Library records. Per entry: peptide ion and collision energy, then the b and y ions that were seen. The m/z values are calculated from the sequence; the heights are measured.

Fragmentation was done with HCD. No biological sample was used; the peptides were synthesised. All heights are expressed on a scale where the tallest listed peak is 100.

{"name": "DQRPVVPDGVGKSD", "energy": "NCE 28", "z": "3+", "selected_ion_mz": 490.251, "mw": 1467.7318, "mass_to_charge": [134.045, 221.077, 244.093, 298.661, 348.195, 349.172, 387.685, 400.194, 406.193, 437.219, 505.262, 562.283, 596.315, 613.330, 677.310, 695.383, 774.363, 964.485], "relInt": [3.0, 3.0, 1.0, 7.0, 5.0, 1.0, 100.0, 3.0, 12.0, 2.0, 2.0, 15.0, 40.0, 2.0, 13.0, 58.0, 27.0, 1.0], "assignment": ["y1", "y2", "b2", "b5 2+", "b6 2+", "y3", "y8 2+", "b3", "y4", "y9 2+", "y5", "y6", "b5", "y12 2+", "y7", "b6", "y8", "b9"]}

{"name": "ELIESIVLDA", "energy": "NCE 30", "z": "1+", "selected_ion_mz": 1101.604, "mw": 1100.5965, "mass_to_charge": [243.134, 356.218, 485.261, 572.293, 685.377, 784.445], "relInt": [100.0, 49.5, 32.6, 55.8, 31.6, 17.9], "assignment": ["b2", "b3", "b4", "b5", "b6", "b7"]}

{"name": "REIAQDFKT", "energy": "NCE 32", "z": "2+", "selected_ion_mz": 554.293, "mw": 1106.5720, "mass_to_charge": [120.066, 248.160, 286.151, 299.669, 357.182, 395.229, 399.235, 470.272, 598.331, 713.358, 860.426, 988.521], "relInt": [1.0, 11.0, 2.0, 2.0, 1.0, 6.0, 5.0, 9.0, 10.0, 100.0, 33.0, 2.0], "assignment": ["y1", "y2", "b2", "b5 2+", "b6 2+", "y3", "b3", "b4", "b5", "b6", "b7", "b8"]}